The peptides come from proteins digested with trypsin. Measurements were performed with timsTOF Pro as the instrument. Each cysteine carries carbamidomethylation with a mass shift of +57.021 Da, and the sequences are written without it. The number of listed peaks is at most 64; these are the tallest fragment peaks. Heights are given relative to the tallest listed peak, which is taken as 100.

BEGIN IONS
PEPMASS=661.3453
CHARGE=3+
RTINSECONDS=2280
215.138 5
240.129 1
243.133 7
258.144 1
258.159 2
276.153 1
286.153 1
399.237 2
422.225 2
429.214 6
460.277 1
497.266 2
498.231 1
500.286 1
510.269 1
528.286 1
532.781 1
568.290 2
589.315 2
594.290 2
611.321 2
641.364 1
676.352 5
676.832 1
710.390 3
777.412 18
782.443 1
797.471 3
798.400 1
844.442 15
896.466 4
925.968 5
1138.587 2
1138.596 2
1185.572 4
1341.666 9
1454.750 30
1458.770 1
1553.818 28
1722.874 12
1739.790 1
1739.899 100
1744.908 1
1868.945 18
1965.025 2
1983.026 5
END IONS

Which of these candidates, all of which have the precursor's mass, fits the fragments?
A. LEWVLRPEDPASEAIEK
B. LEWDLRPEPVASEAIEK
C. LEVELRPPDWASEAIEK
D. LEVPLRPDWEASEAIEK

A; LEWVLRPEDPASEAIEK.

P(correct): 99%
Identified fragments:
* 215.138 = a2
* 243.133 = b2
* 258.144 = y2-H2O
* 258.159 = int. WV-CO
* 276.153 = y2
* 286.153 = int. WV
* 399.237 = b6^2
* 429.214 = b3
* 460.277 = y4
* 498.231 = int. RPED
* 500.286 = a4
* 510.269 = b4-H2O
* 528.286 = b4
* 589.315 = y5
* 641.364 = b5
* 676.352 = y6
* 777.412 = y14^2
* 797.471 = b6
* 844.442 = y8
* 925.968 = y16-H2O^2
* 1138.587 = b9
* 1185.572 = y11
* 1341.666 = y12
* 1454.750 = y13
* 1553.818 = y14
* 1722.874 = y15-NH3
* 1739.899 = y15
* 1868.945 = y16